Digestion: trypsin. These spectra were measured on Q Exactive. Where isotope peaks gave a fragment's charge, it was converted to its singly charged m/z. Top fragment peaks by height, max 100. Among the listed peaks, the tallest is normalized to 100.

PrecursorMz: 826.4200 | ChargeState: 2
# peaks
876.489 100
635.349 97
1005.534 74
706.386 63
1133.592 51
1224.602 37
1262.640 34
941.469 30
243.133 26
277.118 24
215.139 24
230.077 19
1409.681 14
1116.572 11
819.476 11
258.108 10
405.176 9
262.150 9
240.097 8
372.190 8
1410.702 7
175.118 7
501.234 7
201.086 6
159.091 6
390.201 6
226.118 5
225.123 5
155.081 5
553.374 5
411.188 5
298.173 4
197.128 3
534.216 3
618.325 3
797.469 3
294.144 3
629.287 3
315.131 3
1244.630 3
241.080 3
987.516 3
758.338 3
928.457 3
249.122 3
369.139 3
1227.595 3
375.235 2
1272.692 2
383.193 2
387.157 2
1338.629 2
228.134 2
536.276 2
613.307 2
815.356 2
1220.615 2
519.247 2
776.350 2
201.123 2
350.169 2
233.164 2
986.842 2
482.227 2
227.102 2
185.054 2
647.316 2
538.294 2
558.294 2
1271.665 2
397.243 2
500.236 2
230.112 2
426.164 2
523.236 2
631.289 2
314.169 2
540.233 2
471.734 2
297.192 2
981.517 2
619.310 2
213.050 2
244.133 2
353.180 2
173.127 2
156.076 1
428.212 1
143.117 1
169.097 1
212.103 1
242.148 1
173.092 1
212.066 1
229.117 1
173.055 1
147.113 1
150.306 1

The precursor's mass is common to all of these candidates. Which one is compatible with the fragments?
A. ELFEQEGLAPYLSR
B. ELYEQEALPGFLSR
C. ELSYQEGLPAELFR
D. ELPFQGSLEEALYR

A. b and y ion matches: 16 for A, 5 for B, 4 for C and 3 for D.

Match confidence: very strong
Explained peaks:
169.097  internal AP
173.127  internal LS-CO
175.118  y1
201.123  internal LS
215.139  a2
225.123  b2-H2O
230.112  internal EQ-CO
240.097  internal EQ-H2O
242.148  internal GLA
243.133  b2
249.122  internal FE-CO
258.108  internal EQ
262.150  y2
277.118  internal FE
315.131  internal QEG
372.190  b3-H2O
375.235  y3
390.201  b3
405.176  internal FEQ
428.212  internal QEGL
501.234  b4-H2O
519.247  b4
534.216  internal FEQE
538.294  y4
558.294  y10-H2O²⁺
618.325  y5-NH3
629.287  b5-H2O
635.349  y5
706.386  y6
758.338  b6-H2O
776.350  b6
815.356  b7-H2O
819.476  y7
876.489  y8
987.516  y9-H2O
1005.534  y9
1116.572  y10-NH3
1133.592  y10
1244.630  y11-H2O
1262.640  y11
1409.681  y12